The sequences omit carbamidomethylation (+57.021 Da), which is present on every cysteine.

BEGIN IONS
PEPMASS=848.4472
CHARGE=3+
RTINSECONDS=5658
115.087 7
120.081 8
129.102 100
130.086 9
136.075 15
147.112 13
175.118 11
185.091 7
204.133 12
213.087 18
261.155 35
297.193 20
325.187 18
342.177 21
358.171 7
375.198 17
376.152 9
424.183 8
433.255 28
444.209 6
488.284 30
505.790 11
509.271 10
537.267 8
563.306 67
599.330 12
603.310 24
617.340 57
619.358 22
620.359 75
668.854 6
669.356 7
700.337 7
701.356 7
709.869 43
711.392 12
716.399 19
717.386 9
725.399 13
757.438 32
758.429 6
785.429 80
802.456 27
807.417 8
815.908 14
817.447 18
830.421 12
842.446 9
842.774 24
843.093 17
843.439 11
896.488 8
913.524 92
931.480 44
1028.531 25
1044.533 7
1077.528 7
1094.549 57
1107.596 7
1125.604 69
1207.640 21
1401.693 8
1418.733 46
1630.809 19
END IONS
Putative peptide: RYLPSPAKPDPNLYNTLDLNGGK 99%
Modified residues: none
Chemical formula: C114H179N31O35
Theoretical neutral mass: 2542.3180 Da
Precursor error: +0.7 ppm
Explained intensity: 83%
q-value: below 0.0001
Measured neutral mass: 2542.320 Da
Fragment ions:
y1-H2O+ 129.102
y1-NH3+ 130.086
immonium Y 136.075
y1+ 147.112
internal PS 185.091
y2+ 204.133
internal PD 213.087
y3+ 261.155
internal PAK 297.193
internal PNL 325.187
internal LNGG 342.177
y4-NH3+ 358.171
y4+ 375.198
internal PDPN 424.183
b3+ 433.255
internal NTLD 444.209
y5+ 488.284
b9++ 505.790
internal PAKPD 509.271
internal PDPNL 537.267
b10++ 563.306
b5-H2O+ 599.330
y6+ 603.310
b5+ 617.340
b12++ 668.854
b12++ M+1 669.356
y13-NH3++ 701.356
y13++ 709.869
y7+ 716.399
b13++ 725.399
a7+ 757.438
b7+ 785.429
y15++ 815.908
y8+ 817.447
precursor-H2O+++ 842.446
precursor-NH3+++ 842.774
b8-NH3+ 896.488
b8+ 913.524
y9+ 931.480
b18++ 1028.531
y10-NH3+ 1077.528
y10+ 1094.549
b10-H2O+ 1107.596
b10+ 1125.604
y11+ 1207.640
y13-NH3+ 1401.693
y13+ 1418.733
y15+ 1630.809

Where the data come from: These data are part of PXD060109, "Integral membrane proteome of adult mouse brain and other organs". The biological material was derived from Mus musculus. Experimental condition: genotype: wild type; material: spleen; extract: integral membrane fraction (carbonate-extracted); time: adult. Digest: trypsin.